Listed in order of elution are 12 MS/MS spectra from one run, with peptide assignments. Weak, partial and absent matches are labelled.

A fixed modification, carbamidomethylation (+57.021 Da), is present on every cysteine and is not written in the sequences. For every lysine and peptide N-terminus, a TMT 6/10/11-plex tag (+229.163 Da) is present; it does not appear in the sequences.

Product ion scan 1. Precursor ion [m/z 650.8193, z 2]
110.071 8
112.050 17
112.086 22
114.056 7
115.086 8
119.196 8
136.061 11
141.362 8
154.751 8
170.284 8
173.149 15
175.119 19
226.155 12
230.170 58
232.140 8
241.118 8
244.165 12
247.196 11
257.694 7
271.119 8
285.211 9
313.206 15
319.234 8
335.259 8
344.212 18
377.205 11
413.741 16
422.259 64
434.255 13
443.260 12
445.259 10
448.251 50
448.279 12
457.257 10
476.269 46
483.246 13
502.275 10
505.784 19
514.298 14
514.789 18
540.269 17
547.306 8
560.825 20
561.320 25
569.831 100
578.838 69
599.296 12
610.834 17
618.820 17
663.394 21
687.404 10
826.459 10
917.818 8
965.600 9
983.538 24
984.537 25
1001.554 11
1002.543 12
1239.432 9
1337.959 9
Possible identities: no confident match

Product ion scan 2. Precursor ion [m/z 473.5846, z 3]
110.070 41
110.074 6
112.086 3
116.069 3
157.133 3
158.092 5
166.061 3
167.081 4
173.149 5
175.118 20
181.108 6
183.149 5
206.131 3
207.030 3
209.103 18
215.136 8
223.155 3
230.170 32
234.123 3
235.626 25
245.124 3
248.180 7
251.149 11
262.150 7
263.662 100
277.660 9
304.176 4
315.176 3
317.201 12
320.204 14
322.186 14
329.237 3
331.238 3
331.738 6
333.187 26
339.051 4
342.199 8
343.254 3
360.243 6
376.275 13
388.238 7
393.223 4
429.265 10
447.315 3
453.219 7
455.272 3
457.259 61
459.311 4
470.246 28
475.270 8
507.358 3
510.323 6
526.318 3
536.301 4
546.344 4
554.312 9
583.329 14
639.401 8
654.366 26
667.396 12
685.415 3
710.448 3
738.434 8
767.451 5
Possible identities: unassigned

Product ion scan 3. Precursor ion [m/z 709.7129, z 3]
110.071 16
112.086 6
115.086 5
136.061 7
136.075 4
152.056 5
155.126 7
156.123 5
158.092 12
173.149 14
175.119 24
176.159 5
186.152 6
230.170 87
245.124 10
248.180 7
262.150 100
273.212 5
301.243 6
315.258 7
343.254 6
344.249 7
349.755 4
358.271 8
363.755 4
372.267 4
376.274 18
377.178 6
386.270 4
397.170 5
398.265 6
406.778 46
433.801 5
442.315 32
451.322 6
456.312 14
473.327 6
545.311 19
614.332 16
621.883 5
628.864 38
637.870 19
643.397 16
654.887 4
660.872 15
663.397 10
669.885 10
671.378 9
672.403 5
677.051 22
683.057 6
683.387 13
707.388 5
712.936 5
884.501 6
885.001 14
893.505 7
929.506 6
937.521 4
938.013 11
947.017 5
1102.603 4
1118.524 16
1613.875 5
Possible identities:
- RKS[Phospho]VPSETVVEDSR: 99%
Theoretical neutral mass: 2126.1138 Da
Bonds covered: 6 of 13
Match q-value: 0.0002
From protein: Microtubule-associated protein 2 (MAP2, P11137)
Labelled peaks: 112.086 (R-NH3 immonium), 158.092 (y1-NH3), 175.119 (y1), 230.170 (intact tag), 245.124 (y2-NH3), 262.150 (y2), 363.755 (b2-NH3²⁺), 372.267 (b2²⁺), 377.178 (y3), 386.270 (b1), 406.778 (b3-H3PO4²⁺), 456.312 (b4-H3PO4²⁺), 545.311 (b5-NH3²⁺), 663.397 (b8-H3PO4²⁺), 677.051 (p-H3PO4³⁺), 712.936 (b9-H3PO4²⁺), 884.501 (b12-H3PO4²⁺), 893.505 (b3-NH3), 1118.524 (y10)

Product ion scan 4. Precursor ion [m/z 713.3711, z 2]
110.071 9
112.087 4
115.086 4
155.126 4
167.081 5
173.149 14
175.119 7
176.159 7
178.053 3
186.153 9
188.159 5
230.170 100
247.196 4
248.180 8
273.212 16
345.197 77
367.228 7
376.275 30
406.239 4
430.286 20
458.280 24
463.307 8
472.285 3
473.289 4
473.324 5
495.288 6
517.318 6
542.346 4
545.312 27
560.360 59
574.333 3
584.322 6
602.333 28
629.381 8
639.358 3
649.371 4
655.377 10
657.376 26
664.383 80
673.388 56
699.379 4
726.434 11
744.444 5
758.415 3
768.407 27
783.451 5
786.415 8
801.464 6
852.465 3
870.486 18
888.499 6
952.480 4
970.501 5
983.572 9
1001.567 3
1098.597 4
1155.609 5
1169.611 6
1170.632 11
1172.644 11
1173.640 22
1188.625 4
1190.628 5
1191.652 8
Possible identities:
- DISGPS[Phospho]PSK: 99%
Theoretical neutral mass: 1424.7318 Da
Bonds covered: 8 of 8
From protein: Methylthioribulose-1-phosphate dehydratase (APIP, Q96GX9)
Labelled peaks: 230.170 (intact tag), 345.197 (b1), 376.275 (y1), 430.286 (a2), 458.280 (b2), 463.307 (y2), 517.318 (a3), 542.346 (y3-H2O), 545.312 (b3), 560.360 (y3), 584.322 (b4-H2O), 602.333 (b4), 629.381 (y4-H3PO4), 664.383 (p-H3PO4²⁺), 699.379 (b5), 726.434 (y5-H3PO4), 768.407 (b6-H3PO4), 783.451 (y6-H3PO4), 870.486 (y7-H3PO4), 983.572 (y8-H3PO4)

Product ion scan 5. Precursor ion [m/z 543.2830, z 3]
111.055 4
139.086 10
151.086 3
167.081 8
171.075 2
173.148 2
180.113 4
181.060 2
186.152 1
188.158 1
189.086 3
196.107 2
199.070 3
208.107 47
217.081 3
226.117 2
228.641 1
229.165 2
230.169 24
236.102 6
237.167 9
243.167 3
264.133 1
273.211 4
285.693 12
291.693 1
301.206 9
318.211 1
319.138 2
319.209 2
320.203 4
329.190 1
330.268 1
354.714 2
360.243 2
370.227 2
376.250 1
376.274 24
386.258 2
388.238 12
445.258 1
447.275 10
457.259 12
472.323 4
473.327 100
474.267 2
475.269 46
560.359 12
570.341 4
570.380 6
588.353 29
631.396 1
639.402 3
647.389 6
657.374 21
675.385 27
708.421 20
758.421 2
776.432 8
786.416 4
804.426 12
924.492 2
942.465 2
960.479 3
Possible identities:
- ASSLSESS[Phospho]PPK: 95%
Theoretical neutral mass: 1626.8272 Da
Bonds covered: 9 of 10
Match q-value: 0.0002
From protein: LIM domain and actin-binding protein 1 (LIMA1, Q9UHB6)
Labelled peaks: 189.086 (internal-SE-CO), 199.070 (internal-SE-H2O), 217.081 (internal-SE), 230.169 (intact tag), 237.167 (y2²⁺), 273.211 (a1), 285.693 (y3²⁺), 301.206 (b1), 320.203 (y4-H3PO4²⁺), 360.243 (a2), 370.227 (b2-H2O), 376.274 (y1), 388.238 (b2), 447.275 (a3), 457.259 (b3-H2O), 473.327 (y2), 475.269 (b3), 560.359 (a4), 570.341 (b4-H2O), 570.380 (y3), 588.353 (b4), 639.402 (y4-H3PO4), 647.389 (a5), 657.374 (b5-H2O), 675.385 (b5), 776.432 (a6), 786.416 (b6-H2O), 804.426 (b6), 960.479 (b8-H3PO4)

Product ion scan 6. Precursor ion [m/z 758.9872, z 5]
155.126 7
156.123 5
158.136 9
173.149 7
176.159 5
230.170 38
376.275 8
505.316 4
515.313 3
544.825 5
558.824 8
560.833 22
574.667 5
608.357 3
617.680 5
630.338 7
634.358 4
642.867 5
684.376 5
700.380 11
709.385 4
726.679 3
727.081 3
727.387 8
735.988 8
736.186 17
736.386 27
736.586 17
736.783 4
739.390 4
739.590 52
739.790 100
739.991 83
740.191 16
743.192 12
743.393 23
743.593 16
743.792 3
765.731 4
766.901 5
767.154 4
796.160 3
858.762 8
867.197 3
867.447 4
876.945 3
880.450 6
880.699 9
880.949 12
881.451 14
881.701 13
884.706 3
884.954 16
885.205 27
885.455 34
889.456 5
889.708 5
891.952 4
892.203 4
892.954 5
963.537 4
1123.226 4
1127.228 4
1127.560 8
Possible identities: unidentified

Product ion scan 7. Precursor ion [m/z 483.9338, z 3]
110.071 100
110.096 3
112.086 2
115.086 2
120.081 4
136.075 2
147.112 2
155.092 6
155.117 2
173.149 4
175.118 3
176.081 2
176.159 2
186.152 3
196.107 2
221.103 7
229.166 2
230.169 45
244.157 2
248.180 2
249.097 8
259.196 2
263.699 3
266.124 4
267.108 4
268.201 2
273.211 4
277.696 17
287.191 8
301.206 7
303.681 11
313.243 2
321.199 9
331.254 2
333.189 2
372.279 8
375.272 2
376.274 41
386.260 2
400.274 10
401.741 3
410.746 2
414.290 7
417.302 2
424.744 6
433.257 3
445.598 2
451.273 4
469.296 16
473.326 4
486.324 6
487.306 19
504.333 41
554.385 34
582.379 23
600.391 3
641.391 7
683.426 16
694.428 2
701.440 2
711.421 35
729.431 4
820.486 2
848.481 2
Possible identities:
- GLS[Phospho]LEHQK: 98%
Theoretical neutral mass: 1448.7794 Da
Bonds covered: 5 of 7
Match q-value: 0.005
From protein: Protein MTSS 2 (MTSS2, Q765P7)
Labelled peaks: 110.071 (H immonium), 230.169 (intact tag), 244.157 (y2-NH3²⁺), 249.097 (internal-EH-H2O), 259.196 (a1), 266.124 (internal-HQ), 267.108 (internal-EH), 287.191 (b1), 321.199 (y3²⁺), 372.279 (a2), 376.274 (y1), 400.274 (b2), 424.744 (b6-H3PO4²⁺), 433.257 (y5-H2O²⁺), 451.273 (p-H3PO4³⁺), 469.296 (b3-H3PO4), 486.324 (y2-H2O), 487.306 (y2-NH3), 504.333 (y2), 582.379 (b4-H3PO4), 641.391 (y3), 711.421 (b5-H3PO4), 848.481 (b6-H3PO4)

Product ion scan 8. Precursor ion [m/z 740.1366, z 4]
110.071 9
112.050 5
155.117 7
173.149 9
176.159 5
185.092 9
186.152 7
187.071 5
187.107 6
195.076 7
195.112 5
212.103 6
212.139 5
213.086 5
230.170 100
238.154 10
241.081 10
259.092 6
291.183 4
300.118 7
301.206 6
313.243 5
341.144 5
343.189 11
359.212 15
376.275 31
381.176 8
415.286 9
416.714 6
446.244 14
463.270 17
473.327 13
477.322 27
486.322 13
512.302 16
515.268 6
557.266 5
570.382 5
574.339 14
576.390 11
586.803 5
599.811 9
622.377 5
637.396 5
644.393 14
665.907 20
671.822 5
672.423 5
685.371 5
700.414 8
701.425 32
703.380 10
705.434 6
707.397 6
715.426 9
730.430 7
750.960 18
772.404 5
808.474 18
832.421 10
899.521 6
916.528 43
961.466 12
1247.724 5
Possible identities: not identified

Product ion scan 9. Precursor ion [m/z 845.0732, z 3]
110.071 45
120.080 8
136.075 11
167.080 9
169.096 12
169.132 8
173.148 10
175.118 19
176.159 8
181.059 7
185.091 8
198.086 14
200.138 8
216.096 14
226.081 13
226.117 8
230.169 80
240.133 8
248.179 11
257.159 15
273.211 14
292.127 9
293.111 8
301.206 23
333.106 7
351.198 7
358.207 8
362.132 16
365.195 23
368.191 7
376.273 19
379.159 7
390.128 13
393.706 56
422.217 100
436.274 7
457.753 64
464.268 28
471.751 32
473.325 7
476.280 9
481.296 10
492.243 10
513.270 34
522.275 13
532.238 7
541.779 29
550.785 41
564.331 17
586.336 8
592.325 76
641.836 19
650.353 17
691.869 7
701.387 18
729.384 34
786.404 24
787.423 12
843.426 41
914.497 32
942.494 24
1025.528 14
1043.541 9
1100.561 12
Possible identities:
- GEGQGAGGWPPGVKT[Phospho]LT[Phospho]M[Oxidation]R: 25%
Labelled peaks: 175.118 (y1), 230.169 (intact tag), 390.128 (y5-H2O²⁺), 729.384 (b6), 786.404 (b7), 843.426 (b8)

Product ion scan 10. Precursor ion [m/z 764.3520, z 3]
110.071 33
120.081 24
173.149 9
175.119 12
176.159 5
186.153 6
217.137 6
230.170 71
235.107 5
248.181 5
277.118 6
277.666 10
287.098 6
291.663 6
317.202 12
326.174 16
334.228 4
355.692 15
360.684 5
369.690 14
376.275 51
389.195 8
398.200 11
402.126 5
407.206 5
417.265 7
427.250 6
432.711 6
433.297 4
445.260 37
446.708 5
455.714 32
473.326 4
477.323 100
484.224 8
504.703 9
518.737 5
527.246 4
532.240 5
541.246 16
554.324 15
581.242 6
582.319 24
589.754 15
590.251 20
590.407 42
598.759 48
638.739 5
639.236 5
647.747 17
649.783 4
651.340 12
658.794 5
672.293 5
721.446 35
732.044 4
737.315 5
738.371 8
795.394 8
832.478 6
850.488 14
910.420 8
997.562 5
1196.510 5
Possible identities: none found

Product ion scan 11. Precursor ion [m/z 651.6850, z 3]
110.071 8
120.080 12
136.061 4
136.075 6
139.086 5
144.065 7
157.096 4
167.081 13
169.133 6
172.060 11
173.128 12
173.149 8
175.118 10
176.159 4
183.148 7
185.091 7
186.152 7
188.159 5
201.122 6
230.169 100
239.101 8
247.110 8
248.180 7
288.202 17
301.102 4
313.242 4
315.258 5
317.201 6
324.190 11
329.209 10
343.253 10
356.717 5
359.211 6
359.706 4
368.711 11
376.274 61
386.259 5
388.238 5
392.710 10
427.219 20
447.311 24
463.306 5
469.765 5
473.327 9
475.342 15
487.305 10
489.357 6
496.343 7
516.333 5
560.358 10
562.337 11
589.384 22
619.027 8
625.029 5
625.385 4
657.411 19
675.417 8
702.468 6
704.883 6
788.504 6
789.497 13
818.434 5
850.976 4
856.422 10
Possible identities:
- EGPRDS[Phospho]ITLLDAK: 90%
Theoretical neutral mass: 1952.0386 Da
Bonds covered: 7 of 12
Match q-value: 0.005
From protein: Mdm2-binding protein (MTBP, Q96DY7)
Labelled peaks: 230.169 (intact tag), 329.209 (y4-H2O²⁺), 359.211 (b1), 376.274 (y1), 388.238 (a2), 392.710 (b5²⁺), 427.219 (b6-H3PO4²⁺), 447.311 (y2), 562.337 (y3), 619.027 (p-H3PO4³⁺), 657.411 (y4-H2O), 675.417 (y4), 704.883 (b11-H3PO4²⁺), 788.504 (y5)

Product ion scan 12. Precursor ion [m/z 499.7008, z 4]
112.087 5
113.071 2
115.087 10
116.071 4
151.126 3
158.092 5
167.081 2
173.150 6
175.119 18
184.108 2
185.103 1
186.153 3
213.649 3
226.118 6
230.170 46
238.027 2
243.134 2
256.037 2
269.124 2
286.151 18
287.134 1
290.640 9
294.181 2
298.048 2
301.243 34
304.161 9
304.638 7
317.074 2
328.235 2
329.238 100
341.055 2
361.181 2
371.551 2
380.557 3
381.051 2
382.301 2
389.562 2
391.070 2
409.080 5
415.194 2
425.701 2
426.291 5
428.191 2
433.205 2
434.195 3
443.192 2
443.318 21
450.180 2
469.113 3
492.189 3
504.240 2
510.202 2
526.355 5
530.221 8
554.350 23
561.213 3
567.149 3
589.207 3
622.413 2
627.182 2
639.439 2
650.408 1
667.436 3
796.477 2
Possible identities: not identified

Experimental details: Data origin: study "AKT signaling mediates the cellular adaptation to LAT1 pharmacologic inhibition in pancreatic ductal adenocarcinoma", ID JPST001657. The sample was prepared from Homo sapiens. Cell lysates digested, labelled with tandem mass tags, phosphopeptides enriched by immobilized metal affinity chromatography (stepwise elution fractions); LC-MS/MS on a Q Exactive with MS2-based TMT quantitation. Protease used: trypsin. Mass spectrometer used: Q Exactive.